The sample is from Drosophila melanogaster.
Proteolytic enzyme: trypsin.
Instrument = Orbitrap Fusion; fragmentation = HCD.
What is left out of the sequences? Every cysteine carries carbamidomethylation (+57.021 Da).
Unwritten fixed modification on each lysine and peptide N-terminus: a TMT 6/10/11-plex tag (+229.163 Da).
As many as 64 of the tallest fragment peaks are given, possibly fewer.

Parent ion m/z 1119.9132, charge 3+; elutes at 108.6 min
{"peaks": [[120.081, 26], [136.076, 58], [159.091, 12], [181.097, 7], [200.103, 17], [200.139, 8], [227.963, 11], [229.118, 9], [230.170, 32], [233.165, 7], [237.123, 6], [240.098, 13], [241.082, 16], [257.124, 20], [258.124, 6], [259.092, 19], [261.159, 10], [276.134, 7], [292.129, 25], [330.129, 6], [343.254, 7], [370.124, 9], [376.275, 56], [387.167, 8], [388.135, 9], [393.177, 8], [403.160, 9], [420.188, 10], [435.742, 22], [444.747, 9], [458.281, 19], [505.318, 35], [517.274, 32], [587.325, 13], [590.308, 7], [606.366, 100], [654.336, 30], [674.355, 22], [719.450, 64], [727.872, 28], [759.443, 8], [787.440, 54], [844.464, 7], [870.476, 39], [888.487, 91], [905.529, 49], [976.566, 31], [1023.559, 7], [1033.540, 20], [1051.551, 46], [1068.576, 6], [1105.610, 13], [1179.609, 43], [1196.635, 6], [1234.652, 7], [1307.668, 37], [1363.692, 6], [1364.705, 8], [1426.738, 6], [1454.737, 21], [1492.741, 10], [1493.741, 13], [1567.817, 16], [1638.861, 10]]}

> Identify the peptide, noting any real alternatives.
LDESLTYQQFLAQVEEEEAWITEK, 99%

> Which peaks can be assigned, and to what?
- Imm-F, 120.081
- Imm-Y, 136.076
- Imm-W, 159.091
- int AQ, 200.103
- int VE, 229.118
- cleaved tag, 230.170
- int FL-CO, 233.165
- int EE-H2O, 241.082
- int QQ, 257.124
- int AW, 258.124
- int EE, 259.092
- int FL, 261.159
- int QF, 276.134
- int YQ, 292.129
- int EEA, 330.129
- b1, 343.254
- int EEE-H2O, 370.124
- y1, 376.275
- int EAW, 387.167
- int EEE, 388.135
- int TYQ, 393.177
- int YQQ, 420.188
- b2, 458.281
- y2, 505.318
- int QQFL, 517.274
- b3, 587.325
- y3, 606.366
- b4, 674.355
- y4, 719.450
- a5, 759.443
- b5, 787.440
- b6-H2O, 870.476
- b6, 888.487
- y5, 905.529
- y6, 976.566
- a7, 1023.559
- b7-H2O, 1033.540
- b7, 1051.551
- y7, 1105.610
- b8, 1179.609
- y8, 1234.652
- b9, 1307.668
- y9, 1363.692
- y9 M+1, 1364.705
- a10, 1426.738
- b10, 1454.737
- y10, 1492.741
- y10 M+1, 1493.741
- b11, 1567.817
- b12, 1638.861

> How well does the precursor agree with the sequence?
The calculated m/z is 1119.9096, so the error is +3.2 ppm.

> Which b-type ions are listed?
b1, b2, b3, b4, b5, b6, b7, b8, b9, b10, b11 and b12.

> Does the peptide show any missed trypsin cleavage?
Missed sites: 0.